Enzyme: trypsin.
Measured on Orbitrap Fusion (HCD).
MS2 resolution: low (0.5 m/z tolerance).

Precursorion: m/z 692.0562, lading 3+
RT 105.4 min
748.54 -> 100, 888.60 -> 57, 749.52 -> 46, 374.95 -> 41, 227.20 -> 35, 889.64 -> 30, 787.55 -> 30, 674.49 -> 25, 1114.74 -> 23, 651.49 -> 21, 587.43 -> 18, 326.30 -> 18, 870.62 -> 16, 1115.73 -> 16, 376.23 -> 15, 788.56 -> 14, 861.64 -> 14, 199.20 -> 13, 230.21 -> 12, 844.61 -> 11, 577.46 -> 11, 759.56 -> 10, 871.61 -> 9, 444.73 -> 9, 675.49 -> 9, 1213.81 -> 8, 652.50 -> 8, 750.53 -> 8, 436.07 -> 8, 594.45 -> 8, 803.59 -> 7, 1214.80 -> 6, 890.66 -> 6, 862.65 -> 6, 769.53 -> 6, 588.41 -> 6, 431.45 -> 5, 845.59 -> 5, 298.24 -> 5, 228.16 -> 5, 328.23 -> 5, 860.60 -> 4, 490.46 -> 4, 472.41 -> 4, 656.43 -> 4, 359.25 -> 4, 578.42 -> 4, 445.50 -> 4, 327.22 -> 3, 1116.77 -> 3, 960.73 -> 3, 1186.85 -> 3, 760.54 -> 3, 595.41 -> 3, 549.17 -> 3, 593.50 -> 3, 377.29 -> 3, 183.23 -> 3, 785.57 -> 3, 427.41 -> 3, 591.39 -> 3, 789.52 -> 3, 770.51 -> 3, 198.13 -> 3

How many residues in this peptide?
14 residues in total.

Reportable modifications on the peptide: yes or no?
Yes. Reportable: a TMT 6/10/11-plex tag on the N-terminus, dioxidation on W13 and a TMT 6/10/11-plex tag on K14.

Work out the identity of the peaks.
y2+ = 594.45 | y3+ = 651.49 | y3++ = 326.30 | y4+ = 748.54 | y4++ = 374.95 | y5+ = 861.64 | y5++ = 431.45 | y6+ = 960.73 | y8+ = 1186.85 | b1+ = 359.25 | b2+ = 472.41 | b3+ = 587.43 | b4+ = 674.49 | b5+ = 787.55 | b6+ = 888.60 | b8+ = 1114.74 | b9+ = 1213.81 | y2-NH3+ = 577.46 | y5-NH3+ = 844.61 | b4-H2O+ = 656.43 | b5-H2O+ = 769.53 | b6-H2O+ = 870.62 | a5+ = 759.56 | a6+ = 860.60 | y2-NH3+ iso1 = 578.42 | b3+ iso1 = 588.41 | y2+ iso1 = 595.41 | y3+ iso1 = 652.50 | b4+ iso1 = 675.49 | y4+ iso1 = 749.52 | b5-H2O+ iso1 = 770.51 | b5+ iso1 = 788.56 | y5-NH3+ iso1 = 845.59 | y5+ iso1 = 862.65 | b6-H2O+ iso1 = 871.61 | b6+ iso1 = 889.64 | b8+ iso1 = 1115.73 | b9+ iso1 = 1214.80

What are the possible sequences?
[TMT6plex]-ELDSITPEVLPGW[Dioxidation]K[TMT6plex]
P(correct): 0.90
Alternatives: n/a

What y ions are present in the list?
y2, y3, y4, y5, y6 and y8.